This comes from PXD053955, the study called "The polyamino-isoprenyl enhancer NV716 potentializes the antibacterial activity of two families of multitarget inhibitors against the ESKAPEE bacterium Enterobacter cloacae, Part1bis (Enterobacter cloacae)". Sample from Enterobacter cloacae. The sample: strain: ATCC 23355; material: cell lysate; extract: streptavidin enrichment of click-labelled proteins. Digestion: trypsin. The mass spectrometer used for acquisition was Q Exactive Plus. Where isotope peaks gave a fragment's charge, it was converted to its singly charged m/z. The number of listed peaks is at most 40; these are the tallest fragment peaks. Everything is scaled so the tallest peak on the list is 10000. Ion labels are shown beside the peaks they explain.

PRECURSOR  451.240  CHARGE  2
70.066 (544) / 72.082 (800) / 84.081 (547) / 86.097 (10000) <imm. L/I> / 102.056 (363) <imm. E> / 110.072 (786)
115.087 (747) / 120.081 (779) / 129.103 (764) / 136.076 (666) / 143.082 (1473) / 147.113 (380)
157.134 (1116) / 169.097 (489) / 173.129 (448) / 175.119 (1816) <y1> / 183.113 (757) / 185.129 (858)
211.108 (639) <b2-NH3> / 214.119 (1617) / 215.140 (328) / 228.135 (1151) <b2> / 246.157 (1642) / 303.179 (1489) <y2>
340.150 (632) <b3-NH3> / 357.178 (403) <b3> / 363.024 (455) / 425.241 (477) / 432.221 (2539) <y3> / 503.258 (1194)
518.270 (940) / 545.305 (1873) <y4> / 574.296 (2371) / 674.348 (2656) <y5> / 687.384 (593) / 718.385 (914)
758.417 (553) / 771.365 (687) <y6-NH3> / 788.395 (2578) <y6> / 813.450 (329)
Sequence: LNELEQR (very strong)
Modifications: none
Monoisotopic mass: 900.4665 Da
Explained intensity: 54%
Bonds covered: 6 of 6
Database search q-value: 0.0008
Neutral mass: 900.465 Da
Residues the ladder does not order: none